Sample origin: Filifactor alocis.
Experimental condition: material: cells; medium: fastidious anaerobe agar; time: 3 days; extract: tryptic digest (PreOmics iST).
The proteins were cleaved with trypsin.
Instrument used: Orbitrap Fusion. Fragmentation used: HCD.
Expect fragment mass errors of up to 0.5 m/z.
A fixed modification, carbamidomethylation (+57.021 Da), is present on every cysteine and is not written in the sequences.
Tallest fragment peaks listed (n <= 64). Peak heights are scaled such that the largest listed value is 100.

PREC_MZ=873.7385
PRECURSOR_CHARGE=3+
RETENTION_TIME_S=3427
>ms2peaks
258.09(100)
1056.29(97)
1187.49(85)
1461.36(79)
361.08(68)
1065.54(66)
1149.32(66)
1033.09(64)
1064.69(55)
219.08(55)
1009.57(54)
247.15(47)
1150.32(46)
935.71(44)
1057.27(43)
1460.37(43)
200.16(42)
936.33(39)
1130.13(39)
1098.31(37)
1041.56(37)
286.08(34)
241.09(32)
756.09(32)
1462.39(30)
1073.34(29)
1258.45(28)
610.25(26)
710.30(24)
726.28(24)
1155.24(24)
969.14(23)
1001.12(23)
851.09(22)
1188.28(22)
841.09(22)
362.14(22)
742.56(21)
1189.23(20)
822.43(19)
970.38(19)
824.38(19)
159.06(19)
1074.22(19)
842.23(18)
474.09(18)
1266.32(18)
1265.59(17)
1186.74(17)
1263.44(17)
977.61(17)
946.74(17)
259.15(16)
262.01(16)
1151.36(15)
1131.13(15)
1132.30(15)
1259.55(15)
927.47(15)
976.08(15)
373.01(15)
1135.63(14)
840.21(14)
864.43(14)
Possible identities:
#1 VFNIQM(+15.99)NIDQHNPNNNYATAER (confidence 0.99)
Chemical formula: C110H167N35O38S
Theoretical neutral mass: 2618.1932 Da
Share of listed intensity explained: 33%
Bond coverage: 11 of 21
Organism: Filifactor alocis
Stretches of unproven order: V1-F2, N7-I8, D9-Q10, P13-N15, Y17-R22
Explained peaks: 1187.49 y20^2; 361.08 b3; 1149.32 y10; 219.08 a2; 1009.57 y17^2; 247.15 b2; 1150.32 y10 13C; 935.71 y16^2; 1130.13 y19^2; 1073.34 y18^2 or b9-H2O; 610.25 b10^2; 710.30 y6; 362.14 b3 13C; 822.43 y14^2; 824.38 y7; 474.09 b4; 1263.44 y11